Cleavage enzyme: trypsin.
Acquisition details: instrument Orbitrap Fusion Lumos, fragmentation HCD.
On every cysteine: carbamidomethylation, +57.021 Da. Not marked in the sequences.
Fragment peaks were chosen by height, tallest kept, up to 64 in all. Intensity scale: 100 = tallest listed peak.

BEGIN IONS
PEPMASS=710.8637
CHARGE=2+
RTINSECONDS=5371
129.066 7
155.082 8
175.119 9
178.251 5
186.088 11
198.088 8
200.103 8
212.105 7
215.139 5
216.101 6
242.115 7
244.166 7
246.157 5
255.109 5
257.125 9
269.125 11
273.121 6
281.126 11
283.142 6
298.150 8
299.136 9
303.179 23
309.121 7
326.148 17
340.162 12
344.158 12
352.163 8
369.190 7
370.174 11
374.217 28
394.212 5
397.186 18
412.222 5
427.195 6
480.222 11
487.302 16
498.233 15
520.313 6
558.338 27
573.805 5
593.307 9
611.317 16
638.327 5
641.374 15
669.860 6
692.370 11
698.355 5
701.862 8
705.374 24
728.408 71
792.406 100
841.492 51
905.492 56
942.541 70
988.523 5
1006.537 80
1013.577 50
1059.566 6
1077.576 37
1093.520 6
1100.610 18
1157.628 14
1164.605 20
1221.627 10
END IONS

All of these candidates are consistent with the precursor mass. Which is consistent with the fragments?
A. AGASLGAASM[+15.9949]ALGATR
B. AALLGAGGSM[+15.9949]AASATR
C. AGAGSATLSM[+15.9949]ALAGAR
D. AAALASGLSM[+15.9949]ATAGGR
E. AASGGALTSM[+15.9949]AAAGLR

Select C (AGAGSATLSM[+15.9949]ALAGAR). Matched b and y fragment ions: 5 for A, 2 for B, 18 for C, 1 for D and 8 for E.

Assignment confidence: confident, 99%
Explained peaks:
- 175.119: y1
- 246.157: y2
- 303.179: y3
- 374.217: y4
- 487.302: y5
- 558.338: y6
- 705.374: y7
- 792.406: y8
- 905.492: y9
- 1006.537: y10
- 1077.576: y11
- 1164.605: y12
- 1221.627: y13
- 611.317: y13²⁺
- 129.066: b2
- 200.103: b3
- 257.125: b4
- 344.158: b5
- 641.374: y7-CH4SO
- 728.408: y8-CH4SO
- 841.492: y9-CH4SO
- 942.541: y10-CH4SO
- 988.523: y10-H2O
- 1013.577: y11-CH4SO
- 1059.566: y11-H2O
- 1100.610: y12-CH4SO
- 573.805: y12-H2O²⁺
- 1157.628: y13-CH4SO
- 638.327: y14-NH3²⁺
- 326.148: b5-H2O
- 397.186: b6-H2O
- 498.233: b7-H2O
- 698.355: b9-H2O
- 701.862: precursor-H2O²⁺
- 186.088: int(GAG)
- 198.088: int(AGS-H2O)
- 215.139: int(TL)
- 216.101: int(AGS)
- 273.121: int(GAGS)